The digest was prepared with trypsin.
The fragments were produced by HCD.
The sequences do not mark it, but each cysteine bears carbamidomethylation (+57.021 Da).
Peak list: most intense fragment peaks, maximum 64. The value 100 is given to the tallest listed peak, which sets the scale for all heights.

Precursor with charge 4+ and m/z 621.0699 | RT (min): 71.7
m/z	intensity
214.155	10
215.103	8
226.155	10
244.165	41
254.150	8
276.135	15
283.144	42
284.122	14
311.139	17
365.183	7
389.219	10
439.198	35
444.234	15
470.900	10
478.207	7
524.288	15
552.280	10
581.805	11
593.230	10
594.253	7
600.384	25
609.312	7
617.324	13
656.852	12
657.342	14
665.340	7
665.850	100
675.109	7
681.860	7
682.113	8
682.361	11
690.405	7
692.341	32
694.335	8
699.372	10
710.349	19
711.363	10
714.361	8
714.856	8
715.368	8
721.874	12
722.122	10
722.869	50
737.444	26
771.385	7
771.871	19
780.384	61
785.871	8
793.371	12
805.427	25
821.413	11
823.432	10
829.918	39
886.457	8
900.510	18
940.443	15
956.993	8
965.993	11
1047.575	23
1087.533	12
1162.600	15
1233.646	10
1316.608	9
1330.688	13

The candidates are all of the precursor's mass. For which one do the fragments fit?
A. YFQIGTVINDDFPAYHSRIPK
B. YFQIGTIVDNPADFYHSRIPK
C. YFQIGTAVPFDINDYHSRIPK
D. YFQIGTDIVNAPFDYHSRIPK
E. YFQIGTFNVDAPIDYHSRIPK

B, YFQIGTIVDNPADFYHSRIPK.

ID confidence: near certain, 99%
Assignments: 665.850 y11++, 780.384 y13++, 722.869 y12++, 283.144 a2, 244.165 y2, 829.918 y14++, 439.198 b3, 692.341 b6-H2O, 737.444 y6, 805.427 b7-H2O, 600.384 y5, 1047.575 y8, 710.349 b6, 771.871 y13-NH3++, 900.510 y7, 311.139 b2, 524.288 y8++, 1162.600 y9, 444.234 y11+++, 276.135 internal FQ, 657.342 y11-NH3++, 284.122 internal PAD, 617.324 y10++, 1330.688 y11, 656.852 y11-H2O++, 821.413 y14-NH3++, 581.805 y9++, 552.280 b4, 1233.646 y10, 823.432 b7, 226.155 y2-H2O, 389.219 internal FQI, 956.993 y17-NH3++, 714.856 y12-NH3++ iso1, 215.103 internal VD, 886.457 y15++, 714.361 y12-NH3++, 771.385 y13-H2O++, 609.312 b5, 594.253 internal PADFY